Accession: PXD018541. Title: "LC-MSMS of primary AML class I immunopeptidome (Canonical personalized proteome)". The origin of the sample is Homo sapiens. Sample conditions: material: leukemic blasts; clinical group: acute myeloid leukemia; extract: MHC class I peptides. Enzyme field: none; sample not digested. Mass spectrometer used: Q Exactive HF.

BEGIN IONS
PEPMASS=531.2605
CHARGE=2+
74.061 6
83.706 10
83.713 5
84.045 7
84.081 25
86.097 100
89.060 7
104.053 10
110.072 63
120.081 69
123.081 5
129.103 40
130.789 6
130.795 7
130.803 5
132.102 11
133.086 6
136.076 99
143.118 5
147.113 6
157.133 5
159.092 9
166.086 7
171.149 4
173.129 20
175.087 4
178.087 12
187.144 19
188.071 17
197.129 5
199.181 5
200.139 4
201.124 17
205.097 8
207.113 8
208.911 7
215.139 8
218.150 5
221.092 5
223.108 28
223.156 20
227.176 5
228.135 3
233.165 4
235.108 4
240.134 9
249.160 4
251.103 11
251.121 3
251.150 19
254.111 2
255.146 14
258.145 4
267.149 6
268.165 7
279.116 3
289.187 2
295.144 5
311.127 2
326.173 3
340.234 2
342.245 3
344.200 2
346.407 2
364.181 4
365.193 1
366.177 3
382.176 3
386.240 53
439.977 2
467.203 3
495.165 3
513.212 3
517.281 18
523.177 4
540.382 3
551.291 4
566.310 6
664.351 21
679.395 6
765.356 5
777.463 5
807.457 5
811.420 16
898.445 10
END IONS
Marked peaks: [(147.113, "y1 +K"), (218.150, "y2 +A"), (289.187, "y3 +A"), (386.240, "y4 +P"), (517.281, "y5 +M"), (664.351, "y6 +F"), (811.420, "y7 +F"), (898.445, "y8 +S"), (251.103, "b2 +YS"), (129.103, "y1-H2O"), (200.139, "y2-H2O"), (201.124, "y2-NH3"), (223.108, "a2"), (240.134, "int. PAA"), (382.176, "int. SFF"), (84.081, "immonium K-NH3"), (104.053, "immonium M"), (120.081, "immonium F"), (136.076, "immonium Y")]
Top candidate: YSFFMPAAK
Confidence: 0.99
Modified residues: none; Monoisotopic mass: 1060.5052 Da; Intensity explained: 44%; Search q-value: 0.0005; Protein match: Ubiquitin-like modifier-activating enzyme 1 (UBA1, P22314); Protein positions: 998-1006